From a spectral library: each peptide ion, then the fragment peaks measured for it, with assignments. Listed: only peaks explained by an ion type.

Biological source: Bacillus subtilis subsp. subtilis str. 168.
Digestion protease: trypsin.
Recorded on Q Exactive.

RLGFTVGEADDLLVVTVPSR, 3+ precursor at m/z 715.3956
  102.055/8 "imm. E"
  120.081/28 "imm. F"
  175.120/18 "y1"
  187.071/17 "int. GE"
  302.097/17 "int. ADD"
  342.177/22 "y3-NH3"
  359.205/35 "y3"
  458.273/33 "y4"
  474.290/9 "b4"
  559.321/76 "y5"
  658.391/100 "y6"
  674.398/20 "b6"
  757.460/78 "y7"
  860.461/12 "b8"
  1161.551/89 "b11"
  1274.631/60 "b12"
Probability correct: 99%

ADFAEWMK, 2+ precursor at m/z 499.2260
  104.053/8 "imm. M"
  120.081/100 "imm. F"
  129.103/3 "y1-H2O"
  130.086/3 "y1-NH3"
  147.113/4 "y1"
  159.077/6 "a2"
  187.072/5 "b2"
  278.152/3 "y2"
  288.136/3 "y4-H2O²⁺"
  464.236/5 "y3"
  664.312/5 "y5"
  811.387/3 "y6"
Probability correct: 99%

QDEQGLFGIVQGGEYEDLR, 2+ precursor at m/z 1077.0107
  101.071/9 "a1"
  120.081/6 "imm. F"
  175.119/17 "y1"
  216.099/4 "a2"
  226.081/5 "b2-H2O"
  227.066/6 "b2-NH3"
  244.093/12 "b2"
  288.203/86 "y2"
  299.172/7 "int. QGL"
  315.131/3 "int. EQG"
  355.121/8 "b3-H2O"
  373.135/13 "b3"
  403.230/8 "y3"
  483.181/5 "b4-H2O"
  484.168/9 "b4-NH3"
  501.192/6 "b4"
  540.202/3 "b5-H2O"
  541.189/47 "b5-NH3"
  558.219/5 "b5"
  654.269/11 "b6-NH3"
  695.338/10 "y5"
  875.381/4 "b8"
  881.397/5 "y7"
  938.425/53 "y8"
  1049.460/5 "y9-NH3"
  1066.482/36 "y9"
  1165.549/82 "y10"
  1278.635/9 "y11"
  1335.657/100 "y12"
  1482.723/59 "y13"
  1652.813/13 "y15"
Probability correct: 99%